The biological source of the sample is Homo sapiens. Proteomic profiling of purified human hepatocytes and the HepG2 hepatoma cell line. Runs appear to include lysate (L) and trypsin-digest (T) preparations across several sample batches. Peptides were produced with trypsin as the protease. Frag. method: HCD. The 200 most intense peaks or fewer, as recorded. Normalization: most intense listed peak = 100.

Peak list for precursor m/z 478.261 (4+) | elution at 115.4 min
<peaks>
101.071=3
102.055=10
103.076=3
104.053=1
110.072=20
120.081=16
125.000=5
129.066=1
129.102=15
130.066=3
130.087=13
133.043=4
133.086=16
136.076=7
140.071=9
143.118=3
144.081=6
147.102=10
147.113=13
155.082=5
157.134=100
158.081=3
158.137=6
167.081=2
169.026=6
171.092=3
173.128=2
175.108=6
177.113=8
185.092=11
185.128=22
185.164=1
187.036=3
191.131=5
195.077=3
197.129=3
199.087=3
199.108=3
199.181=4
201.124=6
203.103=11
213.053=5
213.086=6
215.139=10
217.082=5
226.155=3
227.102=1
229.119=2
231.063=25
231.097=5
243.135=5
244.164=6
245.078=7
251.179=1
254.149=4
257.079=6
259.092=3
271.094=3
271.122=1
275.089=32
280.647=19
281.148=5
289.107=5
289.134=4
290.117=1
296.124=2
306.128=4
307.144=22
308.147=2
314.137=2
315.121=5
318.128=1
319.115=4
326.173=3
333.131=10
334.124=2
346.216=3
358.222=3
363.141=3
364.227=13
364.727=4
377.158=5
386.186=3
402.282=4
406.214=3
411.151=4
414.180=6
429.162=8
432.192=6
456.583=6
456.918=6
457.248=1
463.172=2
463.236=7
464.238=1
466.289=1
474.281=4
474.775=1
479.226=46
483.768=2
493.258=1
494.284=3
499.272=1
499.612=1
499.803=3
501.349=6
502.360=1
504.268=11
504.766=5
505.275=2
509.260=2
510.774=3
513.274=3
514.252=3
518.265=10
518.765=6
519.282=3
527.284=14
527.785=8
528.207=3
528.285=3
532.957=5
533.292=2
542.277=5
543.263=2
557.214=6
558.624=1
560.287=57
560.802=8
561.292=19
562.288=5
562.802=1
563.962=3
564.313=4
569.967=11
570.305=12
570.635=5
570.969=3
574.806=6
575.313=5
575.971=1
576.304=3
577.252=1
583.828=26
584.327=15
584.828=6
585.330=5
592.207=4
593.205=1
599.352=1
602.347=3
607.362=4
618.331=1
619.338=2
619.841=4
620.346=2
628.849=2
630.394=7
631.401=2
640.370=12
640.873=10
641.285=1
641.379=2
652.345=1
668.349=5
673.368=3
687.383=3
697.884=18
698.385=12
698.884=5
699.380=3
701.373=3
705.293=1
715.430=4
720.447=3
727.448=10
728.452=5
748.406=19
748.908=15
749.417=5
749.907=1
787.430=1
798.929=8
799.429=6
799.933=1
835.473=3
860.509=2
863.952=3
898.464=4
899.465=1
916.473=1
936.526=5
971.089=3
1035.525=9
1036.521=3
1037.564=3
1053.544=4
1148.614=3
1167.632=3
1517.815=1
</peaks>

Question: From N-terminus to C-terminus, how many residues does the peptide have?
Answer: 17 amino acid residues.

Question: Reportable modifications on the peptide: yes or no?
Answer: Affirmative: carbamidomethylation on C16.

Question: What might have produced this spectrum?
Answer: AIETTDIISRHLPGVC[Carbamidomethyl]K 99%

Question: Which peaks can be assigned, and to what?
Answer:
102.055,immonium E
110.072,immonium H
129.102,y1-H2O
130.087,y1-NH3
133.043,immonium C(cam)
147.113,y1
155.082,internal-PG
157.134,a2
158.137,a2 M+1
173.128,internal-IS-CO
175.108,internal-TT-CO
185.092,internal-TT-H2O
185.128,b2
201.124,internal-IS
203.103,internal-TT
213.086,internal-ET-H2O
215.139,internal-IE-CO
217.082,internal-TD
229.119,internal-DI
231.097,internal-ET
243.135,internal-IE
254.149,internal-PGV
280.647,y5(2+)
281.148,y5(2+) M+1
289.134,y2-H2O
290.117,y2-NH3
307.144,y2
308.147,y2 M+1
318.128,internal-TTD
406.214,y3
414.180,internal-PGVC[Carbamidomethyl]
463.236,y4
464.238,y4 M+1
483.768,y8(2+)
494.284,internal-ISRH
499.272,y13(3+)
527.284,y9(2+)
527.785,y9(2+) M+1
528.285,y9(2+) M+2
532.957,y14(3+)
533.292,y14(3+) M+1
543.263,y5-NH3
560.287,y5
561.292,y5 M+1
575.971,y15(3+)
583.828,y10(2+)
584.327,y10(2+) M+1
584.828,y10(2+) M+2
585.330,y10(2+) M+3
619.338,b11(2+)
640.370,y11(2+)
640.873,y11(2+) M+1
641.379,y11(2+) M+2
673.368,y6
697.884,y12(2+)
698.385,y12(2+) M+1
698.884,y12(2+) M+2
699.380,y12(2+) M+3
748.406,y13(2+)
748.908,y13(2+) M+1
749.417,y13(2+) M+2
798.929,y14(2+)
799.429,y14(2+) M+1
799.933,y14(2+) M+2